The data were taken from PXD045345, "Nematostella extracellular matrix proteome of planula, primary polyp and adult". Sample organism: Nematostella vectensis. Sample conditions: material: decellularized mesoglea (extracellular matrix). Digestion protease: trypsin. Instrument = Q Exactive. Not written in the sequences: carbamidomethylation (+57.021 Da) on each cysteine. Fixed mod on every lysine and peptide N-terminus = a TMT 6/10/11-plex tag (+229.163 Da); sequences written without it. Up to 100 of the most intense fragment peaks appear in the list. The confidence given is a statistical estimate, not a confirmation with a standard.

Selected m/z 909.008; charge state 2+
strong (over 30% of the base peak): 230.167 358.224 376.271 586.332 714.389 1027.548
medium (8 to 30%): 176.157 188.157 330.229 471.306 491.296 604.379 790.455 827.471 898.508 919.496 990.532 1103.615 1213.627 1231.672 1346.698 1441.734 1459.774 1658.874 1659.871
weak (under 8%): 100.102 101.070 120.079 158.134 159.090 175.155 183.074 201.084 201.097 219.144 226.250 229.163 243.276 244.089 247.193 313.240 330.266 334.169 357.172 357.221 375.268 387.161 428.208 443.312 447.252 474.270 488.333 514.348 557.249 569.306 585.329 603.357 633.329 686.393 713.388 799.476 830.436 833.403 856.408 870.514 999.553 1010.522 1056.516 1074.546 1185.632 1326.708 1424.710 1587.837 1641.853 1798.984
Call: QIDQLAEWLDK, probability 99%
Molecular formula: C77[13C]8H135N17[15N]2O24
Explained intensity: 84%
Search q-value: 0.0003
Source protein: Calponin-homology (CH) domain-containing protein (NEMVEDRAFT_v1g105300, A7S5D1)
Residues: 399-409
Organism: Nematostella vectensis
Precursor neutral mass: 1816.001 Da
Interpreted peaks: 376.271: y(1); 230.167: tag ion; 586.332: b(3); 358.224: b(1); 714.389: b(4); 1027.548: b(7); 827.471: b(5); 790.455: y(4); 491.296: y(2); 330.229: a(1); 990.532: y(6); 471.306: b(2); 898.508: b(6); 604.379: y(3); 1441.734: b(10); 1231.672: y(8); 919.496: y(5); 1213.627: b(8); 1346.698: y(9); 1459.774: y(10); 1103.615: y(7); 443.312: a(2); 799.476: a(5); 159.090: immonium W; 686.393: a(4); 1326.708: b(9); 1185.632: a(8); 999.553: a(7); 357.172: int IDQ; 569.306: b(3)-17; 870.514: a(6); 244.089: int DQ; 1424.710: b(10)-17; 1010.522: b(7)-17; 428.208: int DQLA; 474.270: y(2)-17; 101.070: immonium Q; 387.161: int AEW; 183.074: int AE-18; 201.084: int AE